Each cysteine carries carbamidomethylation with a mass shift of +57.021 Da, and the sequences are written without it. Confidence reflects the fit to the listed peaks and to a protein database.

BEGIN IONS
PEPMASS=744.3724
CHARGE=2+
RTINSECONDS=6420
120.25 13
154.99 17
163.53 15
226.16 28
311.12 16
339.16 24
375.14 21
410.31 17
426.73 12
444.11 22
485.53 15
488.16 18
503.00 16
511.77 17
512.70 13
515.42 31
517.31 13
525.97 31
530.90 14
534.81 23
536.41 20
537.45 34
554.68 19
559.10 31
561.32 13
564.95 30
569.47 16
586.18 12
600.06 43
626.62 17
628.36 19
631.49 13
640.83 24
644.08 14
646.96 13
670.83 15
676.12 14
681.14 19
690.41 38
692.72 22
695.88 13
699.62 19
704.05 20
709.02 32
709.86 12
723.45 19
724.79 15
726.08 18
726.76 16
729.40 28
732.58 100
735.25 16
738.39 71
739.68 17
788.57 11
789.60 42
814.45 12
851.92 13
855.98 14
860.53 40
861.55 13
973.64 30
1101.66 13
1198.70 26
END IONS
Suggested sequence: [Carbamyl]-DMPGAIAVMALAER (0.85); or other (0.15)
PTMs: carbamylation on the N-terminus | Formula: C62H106N18O20S2 | Precursor error: +2.0 ppm | Explained intensity: 29% | Cleavages seen: 10 of 13 | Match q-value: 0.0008 | Taxon: Methylorubrum extorquens | Precursor neutral mass: 1486.730 Da
Labelled peaks: {"y3": 375.14, "b4": 444.11, "y4": 488.16, "b5": 515.42, "y5": 559.10, "y12^2": 600.06, "b6": 628.36, "y6": 690.41, "precursor-H2O^2": 735.25, "y7": 789.60, "y8": 860.53, "y8+i": 861.55, "y9": 973.64, "y11": 1101.66, "y12": 1198.70}

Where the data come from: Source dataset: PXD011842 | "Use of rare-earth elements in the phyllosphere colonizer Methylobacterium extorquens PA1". The biological material was derived from Methylorubrum extorquens PA1. Recorded for this sample: strain: PA1; material: bacterial cells; setting: in planta (Arabidopsis thaliana phyllosphere). Digested with trypsin. Instrument: Orbitrap Fusion; fragmentation: HCD. Fragment m/z values are accurate only to about 0.5.